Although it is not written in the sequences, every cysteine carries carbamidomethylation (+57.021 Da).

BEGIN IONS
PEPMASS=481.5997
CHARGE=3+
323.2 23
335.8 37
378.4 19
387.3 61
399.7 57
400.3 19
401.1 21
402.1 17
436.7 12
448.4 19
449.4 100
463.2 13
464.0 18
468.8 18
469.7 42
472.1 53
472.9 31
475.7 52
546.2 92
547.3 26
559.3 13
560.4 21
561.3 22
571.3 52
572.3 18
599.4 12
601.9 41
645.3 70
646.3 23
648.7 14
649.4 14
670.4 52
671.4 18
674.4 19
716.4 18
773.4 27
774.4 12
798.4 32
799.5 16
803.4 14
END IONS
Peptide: KVEDVVQVGQDVK [99%]
Chemical formula: C62H107N17O22
Calculated mass: 1441.7777 Da
Mass error: -0.3 ppm
Backbone bonds with an ion: 4 of 12
Protein's organism: Ceratopteris richardii
Residues whose order the peaks leave open: K1-V5, G9-K13
Matched peaks:
* 546.2 = y5
* 645.3 = y6 +V
* 323.2 = y6^2
* 773.4 = y7 +Q
* 387.3 = y7^2
* 436.7 = y8^2 +V
* 571.3 = b5
* 670.4 = b6 +V
* 335.8 = b6^2
* 798.4 = b7 +Q
* 399.7 = b7^2
* 449.4 = b8^2 +V
* 468.8 = b9-H2O^2
* 599.4 = b11^2 or y11-H2O^2
* 475.7 = precursor-H2O^3
* 547.3 = y5 isotope
* 572.3 = b5 isotope
* 646.3 = y6 isotope
* 671.4 = b6 isotope
* 774.4 = y7 isotope
* 799.5 = b7 isotope

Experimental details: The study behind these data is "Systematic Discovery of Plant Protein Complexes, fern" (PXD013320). The sample originates from Ceratopteris richardii. Conditions of this sample: run type: fraction series; material: frond extract; extract: native extract, size exclusion chromatography. Peptides were produced with trypsin as the protease. Measured on Orbitrap Fusion. Fragments were measured at unit resolution, so match them within 0.5 m/z.